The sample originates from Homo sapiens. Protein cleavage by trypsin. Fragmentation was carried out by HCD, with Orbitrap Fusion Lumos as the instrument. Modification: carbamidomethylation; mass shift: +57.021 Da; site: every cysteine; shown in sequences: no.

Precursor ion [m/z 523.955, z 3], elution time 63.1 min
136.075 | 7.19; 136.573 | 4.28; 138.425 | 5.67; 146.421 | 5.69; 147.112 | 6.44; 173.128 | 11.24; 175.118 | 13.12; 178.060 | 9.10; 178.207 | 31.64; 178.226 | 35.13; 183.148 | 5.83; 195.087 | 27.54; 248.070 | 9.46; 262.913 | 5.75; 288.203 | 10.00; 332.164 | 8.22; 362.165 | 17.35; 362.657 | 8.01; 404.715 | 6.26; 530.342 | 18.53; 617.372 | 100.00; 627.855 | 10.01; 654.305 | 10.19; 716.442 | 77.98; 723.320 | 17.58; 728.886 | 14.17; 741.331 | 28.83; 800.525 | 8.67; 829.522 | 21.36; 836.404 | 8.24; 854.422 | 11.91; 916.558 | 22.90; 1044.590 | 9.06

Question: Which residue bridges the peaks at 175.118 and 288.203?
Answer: The gap comes to 113.085. The residue that fits is leucine or isoleucine (L/I), residue mass 113.084.

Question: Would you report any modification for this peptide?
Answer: Yes, the peptide carries a diglycine remnant of ubiquitin on K11.

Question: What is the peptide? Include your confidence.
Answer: GHPSFQSLVSK[+114.0429]LR
P(correct): 0.99
Runners-up: nothing close

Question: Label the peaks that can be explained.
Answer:
| m/z | ion |
|---|---|
| 175.118 | y1 |
| 195.087 | b2 |
| 288.203 | y2 |
| 362.165 | b7-H2O^2 |
| 362.657 | b7-NH3^2 |
| 530.342 | y3 |
| 617.372 | y4 |
| 654.305 | b6 |
| 716.442 | y5 |
| 723.320 | b7-H2O |
| 741.331 | b7 |
| 829.522 | y6 |
| 836.404 | b8-H2O |
| 854.422 | b8 |
| 916.558 | y7 |

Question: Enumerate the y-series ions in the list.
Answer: y1, y2, y3, y4, y5, y6 and y7.

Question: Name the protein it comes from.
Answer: Nonsense-mediated mRNA decay factor SMG9 (SMG9, Q9H0W8), residues 462 to 474.